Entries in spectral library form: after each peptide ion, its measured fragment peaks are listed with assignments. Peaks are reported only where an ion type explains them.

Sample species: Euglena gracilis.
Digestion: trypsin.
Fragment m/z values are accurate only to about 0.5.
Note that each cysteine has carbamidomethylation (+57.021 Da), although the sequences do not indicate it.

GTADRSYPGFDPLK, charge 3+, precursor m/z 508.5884
260.2	11	y2
357.2	35	y3
358.1	9	y3 isotope
387.2	75	y7^2+
415.7	12	b8-18^2+
472.3	16	y4
483.2	11	b5-18
571.2	10	b6-17
588.2	16	b6
590.3	13	y10^2+
676.3	46	y6
677.4	15	y6 isotope
683.3	89	y12^2+
751.3	40	b7
773.4	100	y7
774.4	17	y7 isotope
Estimated probability: 99%

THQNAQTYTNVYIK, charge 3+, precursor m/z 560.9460
340.6	13	b6^2+
423.2	27	y3
481.2	24	b4
552.3	21	b5
555.3	53	prec-18^3+
636.3	33	y5
637.4	15	y5 isotope
680.3	44	b6
681.3	14	b6 isotope
737.4	100	y6
738.4	13	y6 isotope
763.3	13	b7-18
900.5	44	y7
901.5	13	y7 isotope
1001.5	31	y8
Estimated probability: 99%